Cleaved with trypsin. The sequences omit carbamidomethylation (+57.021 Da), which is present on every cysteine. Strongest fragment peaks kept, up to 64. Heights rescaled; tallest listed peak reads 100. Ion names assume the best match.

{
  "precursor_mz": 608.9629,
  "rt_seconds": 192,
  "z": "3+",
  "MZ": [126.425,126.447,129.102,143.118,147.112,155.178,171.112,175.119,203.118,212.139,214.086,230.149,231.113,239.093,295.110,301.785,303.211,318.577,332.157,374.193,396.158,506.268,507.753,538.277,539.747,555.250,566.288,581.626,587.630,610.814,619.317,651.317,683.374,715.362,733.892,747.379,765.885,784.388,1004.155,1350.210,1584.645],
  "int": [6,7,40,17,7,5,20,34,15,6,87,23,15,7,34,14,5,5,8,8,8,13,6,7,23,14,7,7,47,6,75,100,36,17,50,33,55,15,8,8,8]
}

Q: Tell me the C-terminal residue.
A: Arginine, i.e. R.

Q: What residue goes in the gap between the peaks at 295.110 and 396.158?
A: The observed gap, 101.048, agrees with the residue mass of threonine (T), 101.048.

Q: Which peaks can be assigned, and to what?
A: y1 +R 175.119 | y2 +K 303.211 | y6 747.379 | y6 2+ 374.193 | y11 2+ 651.317 | y12 2+ +K 715.362 | y13 2+ +T 765.885 | b2 +FM(+15.99) 295.110 | b3 +T 396.158 | b9 2+ 539.747 | y11-CH4SO 2+ 619.317 | b2-CH4SO 231.113 | b3-CH4SO 332.157 | p-CH4SO 3+ 587.630 | PEGRD internal 555.250

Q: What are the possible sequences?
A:
1. FM(+15.99)TKPEGRDPEAM(+15.99)KR, probability 99%

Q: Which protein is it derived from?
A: S-methyl-5'-thioadenosine phosphorylase (SMACR_06132, A0A8S8ZEG2), residues 284 to 298.

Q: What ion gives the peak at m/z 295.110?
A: That's b2 at m/z 295.110, in other words the first 2 residues (FM), charge 1+.